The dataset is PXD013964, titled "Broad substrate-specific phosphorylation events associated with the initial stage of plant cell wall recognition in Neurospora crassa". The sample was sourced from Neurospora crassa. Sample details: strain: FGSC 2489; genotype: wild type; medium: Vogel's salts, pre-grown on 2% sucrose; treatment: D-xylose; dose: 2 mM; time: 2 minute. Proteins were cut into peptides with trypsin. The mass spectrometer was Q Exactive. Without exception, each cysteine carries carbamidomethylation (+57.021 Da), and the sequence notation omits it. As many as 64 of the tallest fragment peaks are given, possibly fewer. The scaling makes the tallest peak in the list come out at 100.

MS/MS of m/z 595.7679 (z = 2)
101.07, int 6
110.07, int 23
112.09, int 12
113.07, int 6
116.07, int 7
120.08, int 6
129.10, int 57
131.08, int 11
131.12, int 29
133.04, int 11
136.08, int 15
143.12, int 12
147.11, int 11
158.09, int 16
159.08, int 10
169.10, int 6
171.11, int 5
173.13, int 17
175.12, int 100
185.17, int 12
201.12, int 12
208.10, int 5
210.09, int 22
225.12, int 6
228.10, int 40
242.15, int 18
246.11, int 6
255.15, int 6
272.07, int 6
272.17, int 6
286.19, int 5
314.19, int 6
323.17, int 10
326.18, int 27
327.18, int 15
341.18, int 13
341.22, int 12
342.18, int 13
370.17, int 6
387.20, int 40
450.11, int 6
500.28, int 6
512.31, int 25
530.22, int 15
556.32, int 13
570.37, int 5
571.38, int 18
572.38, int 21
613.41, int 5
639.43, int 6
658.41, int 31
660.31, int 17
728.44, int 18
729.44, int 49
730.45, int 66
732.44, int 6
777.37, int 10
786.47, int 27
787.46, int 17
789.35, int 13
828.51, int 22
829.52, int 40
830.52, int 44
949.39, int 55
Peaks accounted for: 175.12 is y1 +R; 387.20 is y3 +PD; 500.28 is y4 +I; 660.31 is y5 +C; 789.35 is y6 +E; 949.39 is y7 +C; 242.15 is b2 +IQ; 158.09 is y1-NH3; 370.17 is y3-NH3; 530.22 is y8-H2O 2+; 225.12 is b2-NH3; 450.11 is CEC internal; 101.07 is imm. Q; 112.09 is imm. R-NH3; 133.04 is imm. C(cam)
Suggested sequence: IQCECIPDR
Probability correct: 99%
Next best: none in contention
Molecular formula: C47H79N15O17S2; Precursor error: -0.6 ppm; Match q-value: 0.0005; Source protein: ABC transporter (NCU02544, Q7SHS0); Protein positions: 221-229; Organism: Neurospora crassa; Measured neutral mass: 1189.521 Da